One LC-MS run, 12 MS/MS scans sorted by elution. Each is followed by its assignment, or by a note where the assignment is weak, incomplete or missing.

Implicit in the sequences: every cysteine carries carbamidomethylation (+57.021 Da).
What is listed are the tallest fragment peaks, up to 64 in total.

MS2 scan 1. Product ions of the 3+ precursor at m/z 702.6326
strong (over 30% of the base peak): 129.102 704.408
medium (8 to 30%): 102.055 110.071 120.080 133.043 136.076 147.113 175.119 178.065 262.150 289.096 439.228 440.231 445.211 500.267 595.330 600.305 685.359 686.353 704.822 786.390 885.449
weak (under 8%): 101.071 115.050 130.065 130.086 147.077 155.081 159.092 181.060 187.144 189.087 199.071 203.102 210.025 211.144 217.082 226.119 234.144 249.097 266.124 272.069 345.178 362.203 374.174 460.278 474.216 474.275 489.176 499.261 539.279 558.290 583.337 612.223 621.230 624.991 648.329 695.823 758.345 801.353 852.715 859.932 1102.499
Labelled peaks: 147.113 -> y1, 234.144 -> y2, 362.203 -> y3, 499.261 -> y4, 600.305 -> y5, 786.390 -> y6, 885.449 -> y7, 289.096 -> b2, 489.176 -> b4, 129.102 -> y1-H2O, 130.086 -> y1-NH3, 345.178 -> y3-NH3, 272.069 -> b2-NH3, 133.043 -> a1, 101.071 -> immonium Q, 102.055 -> immonium E, 110.071 -> immonium H, 159.092 -> immonium W
Top hit: CQEAQN(+0.98)GSESEVWTHQSK
Estimated probability: 0.85
Other candidates: CQEAQ(+0.98)NGSESEVWTHQSK, probability 0.10
Too few site-determining ions to place the modification firmly.
Precursor mass error: +0.2 ppm | Backbone bonds with an ion: 9 of 17

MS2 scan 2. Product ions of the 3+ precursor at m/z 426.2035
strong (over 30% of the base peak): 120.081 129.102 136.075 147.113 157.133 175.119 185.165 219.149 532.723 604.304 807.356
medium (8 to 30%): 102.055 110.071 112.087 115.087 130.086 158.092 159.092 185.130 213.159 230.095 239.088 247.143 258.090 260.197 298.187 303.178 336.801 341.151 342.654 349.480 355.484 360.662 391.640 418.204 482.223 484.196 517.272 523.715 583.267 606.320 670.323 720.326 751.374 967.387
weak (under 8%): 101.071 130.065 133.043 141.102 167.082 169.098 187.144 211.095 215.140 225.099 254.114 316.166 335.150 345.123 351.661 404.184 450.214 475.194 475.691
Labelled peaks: 175.119 -> y1, 335.150 -> y2, 482.223 -> y3, 583.267 -> y4, 720.326 -> y5, 360.662 -> y5++, 807.356 -> y6, 404.184 -> y6++, 967.387 -> y7, 484.196 -> y7++, 532.723 -> y8++, 355.484 -> y8+++, 213.159 -> b2, 158.092 -> y1-NH3, 351.661 -> y5-H2O++, 475.194 -> y7-H2O++, 475.691 -> y7-NH3++, 523.715 -> y8-H2O++, 185.165 -> a2, 225.099 -> SH internal, 230.095 -> PC-CO internal, 258.090 -> PC internal, 345.123 -> PCS internal, 110.071 -> immonium H, 112.087 -> immonium R-NH3, 120.081 -> immonium F, 133.043 -> immonium C(cam)
Top hit: VLPCSHTFCR
Estimated probability: 0.99
Other candidates: none in contention
Precursor mass error: +2.7 ppm | Backbone bonds with an ion: 8 of 9

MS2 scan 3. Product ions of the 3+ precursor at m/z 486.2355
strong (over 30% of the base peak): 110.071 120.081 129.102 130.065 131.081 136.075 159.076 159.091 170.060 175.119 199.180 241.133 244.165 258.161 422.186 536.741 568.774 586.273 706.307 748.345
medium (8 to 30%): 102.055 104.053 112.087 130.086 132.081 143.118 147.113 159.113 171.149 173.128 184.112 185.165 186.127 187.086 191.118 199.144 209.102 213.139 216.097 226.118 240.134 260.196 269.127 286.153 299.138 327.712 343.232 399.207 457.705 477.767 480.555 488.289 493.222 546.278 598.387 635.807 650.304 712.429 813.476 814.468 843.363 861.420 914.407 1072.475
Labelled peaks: 175.119 -> y1, 399.207 -> y3, 546.278 -> y4, 706.307 -> y5, 843.363 -> y6, 422.186 -> y6++, 914.407 -> y7, 457.705 -> y7++, 493.222 -> y8++, 1072.475 -> y9, 536.741 -> y9++, 586.273 -> y10++, 635.807 -> y11++, 286.153 -> b2, 258.161 -> a2, 480.555 -> precursor-NH3+++, 131.081 -> SA-CO internal, 159.076 -> SA internal, 171.149 -> VV-CO internal, 199.144 -> VV internal, 209.102 -> AH internal, 110.071 -> immonium H, 112.087 -> immonium R-NH3, 120.081 -> immonium F, 159.091 -> immonium W
Top hit: WVVSAAHCFSHR
Estimated probability: 0.99
Other candidates: none in contention
Precursor mass error: +1.2 ppm | Backbone bonds with an ion: 10 of 11

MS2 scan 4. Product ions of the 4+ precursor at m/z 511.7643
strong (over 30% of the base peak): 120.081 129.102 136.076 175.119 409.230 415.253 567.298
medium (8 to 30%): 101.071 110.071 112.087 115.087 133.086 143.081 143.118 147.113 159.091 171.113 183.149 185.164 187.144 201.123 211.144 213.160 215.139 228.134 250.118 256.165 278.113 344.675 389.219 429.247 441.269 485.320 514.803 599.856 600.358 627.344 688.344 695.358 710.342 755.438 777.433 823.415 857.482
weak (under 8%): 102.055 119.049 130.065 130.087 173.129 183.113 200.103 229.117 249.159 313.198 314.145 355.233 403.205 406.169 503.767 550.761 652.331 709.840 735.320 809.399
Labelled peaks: 175.119 -> y1, 409.230 -> y3, 567.298 -> y5, 695.358 -> y6, 823.415 -> y7, 550.761 -> y9++, 143.081 -> b2, 256.165 -> b3, 355.233 -> b4, 403.205 -> y7-H2O++, 115.087 -> a2, 314.145 -> AQN internal, 406.169 -> QNY internal, 101.071 -> immonium Q, 110.071 -> immonium H, 112.087 -> immonium R-NH3, 136.076 -> immonium Y
Top hit: AALVAQNYINYQQGTPHR
Estimated probability: 0.99
Other candidates: none in contention
Precursor mass error: -0.3 ppm | Backbone bonds with an ion: 9 of 17

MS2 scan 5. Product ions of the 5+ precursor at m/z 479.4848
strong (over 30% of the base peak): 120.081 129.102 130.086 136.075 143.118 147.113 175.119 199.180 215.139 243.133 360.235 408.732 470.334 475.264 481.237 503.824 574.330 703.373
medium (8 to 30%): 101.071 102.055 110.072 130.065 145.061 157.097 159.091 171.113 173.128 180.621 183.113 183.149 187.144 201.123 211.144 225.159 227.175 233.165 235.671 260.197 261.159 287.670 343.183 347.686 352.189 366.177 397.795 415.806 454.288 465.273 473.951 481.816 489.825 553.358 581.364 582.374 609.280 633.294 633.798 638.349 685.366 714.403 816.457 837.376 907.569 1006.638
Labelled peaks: 175.119 -> y1, 360.235 -> y3, 180.621 -> y3++, 475.264 -> y4, 159.091 -> y4+++, 574.330 -> y5, 287.670 -> y5++, 703.373 -> y6, 352.189 -> y6++, 816.457 -> y7, 408.732 -> y7++, 465.273 -> y8++, 907.569 -> b8, 454.288 -> b8++, 1006.638 -> b9, 503.824 -> b9++, 553.358 -> b10++, 685.366 -> y6-H2O, 343.183 -> y6-H2O++, 225.159 -> b2-NH3, 102.055 -> immonium E
Top hit: IKDRLPLAVVGSNTIIEVN(+0.98)GKR
Estimated probability: 0.90
Other candidates: none in contention
Precursor mass error: +3.1 ppm | Backbone bonds with an ion: 10 of 21

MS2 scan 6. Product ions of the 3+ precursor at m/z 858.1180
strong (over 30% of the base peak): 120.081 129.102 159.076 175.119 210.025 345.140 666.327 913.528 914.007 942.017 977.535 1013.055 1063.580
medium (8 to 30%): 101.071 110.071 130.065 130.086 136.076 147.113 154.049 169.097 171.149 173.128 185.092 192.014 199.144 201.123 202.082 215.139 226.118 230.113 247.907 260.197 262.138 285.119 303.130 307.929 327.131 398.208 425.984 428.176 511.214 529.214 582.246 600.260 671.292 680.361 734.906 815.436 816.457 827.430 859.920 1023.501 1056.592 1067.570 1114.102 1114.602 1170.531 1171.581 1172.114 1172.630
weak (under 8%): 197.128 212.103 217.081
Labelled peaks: 175.119 -> y1, 1056.592 -> y10, 734.906 -> y13++, 942.017 -> y17++, 977.535 -> y18++, 1013.055 -> y19++, 1063.580 -> y20++, 1114.102 -> y21++, 159.076 -> b2, 230.113 -> b3, 345.140 -> b4, 212.103 -> b3-H2O, 327.131 -> b4-H2O, 428.176 -> b5-H2O, 600.260 -> b7-H2O, 671.292 -> b8-H2O, 185.092 -> PS internal, 217.081 -> DT internal, 226.118 -> AGP internal, 101.071 -> immonium Q, 120.081 -> immonium F, 136.076 -> immonium Y, 1114.602 -> y21++ iso1
Top hit: TGADTTAAGPLFQQRPYPSPGAVLR as its M+1 isotope
Estimated probability: 0.90
Other candidates: none in contention
Backbone bonds with an ion: 10 of 24

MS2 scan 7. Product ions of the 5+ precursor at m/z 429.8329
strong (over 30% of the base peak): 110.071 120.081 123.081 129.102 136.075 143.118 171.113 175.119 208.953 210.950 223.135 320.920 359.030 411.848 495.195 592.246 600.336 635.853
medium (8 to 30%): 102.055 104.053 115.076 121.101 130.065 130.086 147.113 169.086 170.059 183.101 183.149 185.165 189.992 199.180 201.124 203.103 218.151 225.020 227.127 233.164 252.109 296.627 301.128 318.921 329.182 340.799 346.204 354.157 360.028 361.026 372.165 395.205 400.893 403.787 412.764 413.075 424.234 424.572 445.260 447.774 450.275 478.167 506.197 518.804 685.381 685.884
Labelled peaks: 175.119 -> y1, 445.260 -> y3, 223.135 -> y3++, 450.275 -> y7++, 518.804 -> y8++, 346.204 -> y8+++, 600.336 -> y9++, 635.853 -> y10++, 424.234 -> y10+++, 685.381 -> y11++, 252.109 -> b2, 495.195 -> b4, 592.246 -> b5, 296.627 -> b5++, 478.167 -> b4-NH3, 372.165 -> AYH internal, 110.071 -> immonium H, 136.075 -> immonium Y, 685.884 -> y11++ iso1
Top hit: NHQDPLAVAYHLIIDNRR
Estimated probability: 0.99
Other candidates: none in contention
Precursor mass error: +2.0 ppm | Backbone bonds with an ion: 10 of 17

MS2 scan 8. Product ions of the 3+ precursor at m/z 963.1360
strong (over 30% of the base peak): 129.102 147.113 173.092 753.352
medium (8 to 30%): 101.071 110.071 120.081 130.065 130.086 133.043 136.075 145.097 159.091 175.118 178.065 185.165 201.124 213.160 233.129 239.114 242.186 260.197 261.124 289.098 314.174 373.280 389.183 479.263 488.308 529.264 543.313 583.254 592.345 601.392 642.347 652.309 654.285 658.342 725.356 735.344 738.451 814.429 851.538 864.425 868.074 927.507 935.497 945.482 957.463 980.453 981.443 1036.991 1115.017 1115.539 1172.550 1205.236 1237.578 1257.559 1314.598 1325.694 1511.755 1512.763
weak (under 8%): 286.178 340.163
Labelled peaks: 147.113 -> y1, 260.197 -> y2, 373.280 -> y3, 488.308 -> y4, 601.392 -> y5, 738.451 -> y6, 851.538 -> y7, 1325.694 -> y10, 1511.755 -> y12, 980.453 -> y15++, 1036.991 -> y16++, 1115.017 -> y18++, 1172.550 -> y19++, 173.092 -> b2, 286.178 -> b3, 543.313 -> b5, 658.342 -> b6, 814.429 -> b8, 927.507 -> b9, 1257.559 -> b21++, 129.102 -> y1-H2O, 130.086 -> y1-NH3, 242.186 -> y2-H2O, 145.097 -> a2, 185.165 -> VL-CO internal, 213.160 -> VL internal, 289.098 -> CQ internal, 479.263 -> LHLD internal, 101.071 -> immonium Q, 110.071 -> immonium H, 133.043 -> immonium C(cam), 159.091 -> immonium W, 1512.763 -> y12 iso1
Top hit: TALKEDGVLCCQGECQWLHLDLIK as its M+1 isotope
Estimated probability: 0.90
Other candidates: none in contention
Backbone bonds with an ion: 15 of 23

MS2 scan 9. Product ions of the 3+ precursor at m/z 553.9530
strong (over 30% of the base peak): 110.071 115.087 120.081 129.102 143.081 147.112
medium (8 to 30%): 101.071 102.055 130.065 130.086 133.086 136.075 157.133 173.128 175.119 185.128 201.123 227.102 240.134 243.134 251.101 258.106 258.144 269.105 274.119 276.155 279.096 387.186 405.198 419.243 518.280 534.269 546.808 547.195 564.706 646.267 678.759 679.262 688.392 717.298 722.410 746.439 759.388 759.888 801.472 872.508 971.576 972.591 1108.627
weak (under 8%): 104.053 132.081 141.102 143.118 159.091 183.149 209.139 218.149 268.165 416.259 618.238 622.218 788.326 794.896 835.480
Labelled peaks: 147.112 -> y1, 276.155 -> y2, 405.198 -> y3, 518.280 -> y4, 688.392 -> y6, 801.472 -> y7, 872.508 -> y8, 971.576 -> y9, 1108.627 -> y10, 759.388 -> y13++, 794.896 -> y14++, 143.081 -> b2, 258.106 -> b3, 129.102 -> y1-H2O, 130.086 -> y1-NH3, 258.144 -> y2-H2O, 387.186 -> y3-H2O, 115.087 -> a2, 157.133 -> AL-CO internal, 185.128 -> AL internal, 243.134 -> LE internal, 251.101 -> DY-CO internal, 269.105 -> MH internal, 279.096 -> DY internal, 547.195 -> DYMH internal, 102.055 -> immonium E, 104.053 -> immonium M, 110.071 -> immonium H, 136.075 -> immonium Y, 759.888 -> y13++ iso1
Top hit: AADYMHVALGLLEEK
Estimated probability: 0.99
Other candidates: none in contention
Precursor mass error: +2.0 ppm | Backbone bonds with an ion: 12 of 14

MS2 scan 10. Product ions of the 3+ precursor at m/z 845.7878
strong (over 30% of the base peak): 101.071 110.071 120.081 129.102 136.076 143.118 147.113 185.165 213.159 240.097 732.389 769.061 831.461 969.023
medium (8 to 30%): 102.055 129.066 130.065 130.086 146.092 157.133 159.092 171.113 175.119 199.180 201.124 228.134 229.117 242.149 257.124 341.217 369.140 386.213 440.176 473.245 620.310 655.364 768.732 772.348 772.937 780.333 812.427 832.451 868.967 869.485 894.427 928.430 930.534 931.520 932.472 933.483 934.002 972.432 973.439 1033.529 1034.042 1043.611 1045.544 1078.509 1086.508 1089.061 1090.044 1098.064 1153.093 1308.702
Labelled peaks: 147.113 -> y1, 732.389 -> y7, 831.461 -> y8, 930.534 -> y9, 1043.611 -> y10, 1308.702 -> y12, 812.427 -> y15++, 868.967 -> y16++, 969.023 -> y18++, 1033.529 -> y19++, 213.159 -> b2, 341.217 -> b3, 129.102 -> y1-H2O, 130.086 -> y1-NH3, 1089.061 -> y20-NH3++, 1153.093 -> y21-NH3++, 185.165 -> a2, 228.134 -> VGA internal, 101.071 -> immonium Q, 102.055 -> immonium E, 110.071 -> immonium H
Top hit: VLQQEAEIDSIHQLVVGATENIK as its M+1 isotope
Estimated probability: 0.85
Other candidates: none in contention
Backbone bonds with an ion: 12 of 22

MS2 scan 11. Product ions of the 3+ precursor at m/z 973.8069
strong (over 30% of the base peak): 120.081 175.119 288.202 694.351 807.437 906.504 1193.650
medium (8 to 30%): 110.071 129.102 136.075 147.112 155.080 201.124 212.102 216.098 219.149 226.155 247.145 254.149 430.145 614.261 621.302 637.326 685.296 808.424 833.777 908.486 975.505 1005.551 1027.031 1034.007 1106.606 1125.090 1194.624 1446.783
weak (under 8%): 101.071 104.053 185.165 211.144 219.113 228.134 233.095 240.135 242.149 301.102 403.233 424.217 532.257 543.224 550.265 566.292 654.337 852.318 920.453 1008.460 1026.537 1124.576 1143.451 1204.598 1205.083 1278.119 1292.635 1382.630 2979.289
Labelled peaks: 175.119 -> y1, 288.202 -> y2, 403.233 -> y3, 566.292 -> y4, 637.326 -> y5, 694.351 -> y6, 807.437 -> y7, 906.504 -> y8, 1106.606 -> y10, 1193.650 -> y11, 1446.783 -> y14, 1026.537 -> y19++, 247.145 -> b2, 550.265 -> b5, 621.302 -> b6, 532.257 -> b5-H2O, 219.149 -> a2, 155.080 -> PG internal, 201.124 -> TV internal, 216.098 -> QS internal, 233.095 -> MT internal, 242.149 -> LGA internal, 254.149 -> PGV internal, 101.071 -> immonium Q, 104.053 -> immonium M, 120.081 -> immonium F, 136.075 -> immonium Y, 1027.031 -> y19++ iso1
Top hit: FVMTAASCFQSQN(+0.98)PGVSTVVLGAYDLR
Estimated probability: 0.35
Other candidates: FVMTAASCFQSQ(+0.98)NPGVSTVVLGAYDLR, probability 0.30; FVMTAASCFQ(+0.98)SQNPGVSTVVLGAYDLR, probability 0.30
Too few site-determining ions to place the modification firmly.

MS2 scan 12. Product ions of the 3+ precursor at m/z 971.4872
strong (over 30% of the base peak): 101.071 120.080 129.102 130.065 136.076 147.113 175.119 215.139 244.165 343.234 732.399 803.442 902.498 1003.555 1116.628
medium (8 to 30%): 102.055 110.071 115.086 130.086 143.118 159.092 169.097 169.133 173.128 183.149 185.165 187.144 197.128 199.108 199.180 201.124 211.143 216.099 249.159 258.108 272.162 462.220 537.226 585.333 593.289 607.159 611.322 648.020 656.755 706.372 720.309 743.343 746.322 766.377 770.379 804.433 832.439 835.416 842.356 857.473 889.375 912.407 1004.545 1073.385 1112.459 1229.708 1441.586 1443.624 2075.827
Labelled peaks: 147.113 -> y1, 343.234 -> y3, 585.333 -> y5, 732.399 -> y6, 803.442 -> y7, 902.498 -> y8, 1003.555 -> y9, 1116.628 -> y10, 1229.708 -> y11, 593.289 -> b5, 706.372 -> b6, 835.416 -> b7, 1441.586 -> b12, 129.102 -> y1-H2O, 130.086 -> y1-NH3, 101.071 -> immonium Q, 102.055 -> immonium E, 120.080 -> immonium F
Top hit: KDTTFLESDCDEQLLITVAFNQPVK as its M+1 isotope
Estimated probability: 0.90
Other candidates: none in contention
Backbone bonds with an ion: 13 of 24

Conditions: Taxon: Homo sapiens. The digesting enzyme was trypsin. Frag. method: HCD.